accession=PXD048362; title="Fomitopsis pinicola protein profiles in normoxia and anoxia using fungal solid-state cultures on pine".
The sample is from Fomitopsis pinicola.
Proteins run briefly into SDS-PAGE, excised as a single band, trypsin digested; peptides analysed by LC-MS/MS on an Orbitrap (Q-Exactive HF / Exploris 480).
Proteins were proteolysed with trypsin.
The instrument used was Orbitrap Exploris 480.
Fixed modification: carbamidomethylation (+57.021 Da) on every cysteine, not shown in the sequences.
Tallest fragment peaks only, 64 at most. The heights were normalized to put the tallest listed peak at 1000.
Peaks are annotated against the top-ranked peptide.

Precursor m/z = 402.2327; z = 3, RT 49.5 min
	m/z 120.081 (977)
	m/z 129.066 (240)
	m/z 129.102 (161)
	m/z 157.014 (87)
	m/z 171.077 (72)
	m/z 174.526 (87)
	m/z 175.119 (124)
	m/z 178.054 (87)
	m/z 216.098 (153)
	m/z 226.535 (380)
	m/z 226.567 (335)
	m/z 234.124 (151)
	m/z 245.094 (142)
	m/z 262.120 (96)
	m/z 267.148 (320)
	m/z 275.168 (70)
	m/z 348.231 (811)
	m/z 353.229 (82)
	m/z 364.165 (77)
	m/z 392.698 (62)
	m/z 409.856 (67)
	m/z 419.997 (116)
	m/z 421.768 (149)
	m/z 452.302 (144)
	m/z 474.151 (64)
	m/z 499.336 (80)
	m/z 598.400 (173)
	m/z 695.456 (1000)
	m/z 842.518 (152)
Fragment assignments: 499.336 y4, 598.400 y5 +V, 695.456 y6 +P, 348.231 y6^2+, 842.518 y7 +F, 421.768 y7^2+, 216.098 b2 +TN, 129.102 y1-H2O, 234.124 int. NF-CO, 262.120 int. NF, 353.229 int. PVR, 120.081 immonium F
Candidate sequences:
#1 TNFFPVRVPK: 99%
Mods: none
Theoretical neutral mass: 1203.6764 Da
Neutral mass: 1203.676 Da
Order not shown by the fragments: T1-N2, R7-K10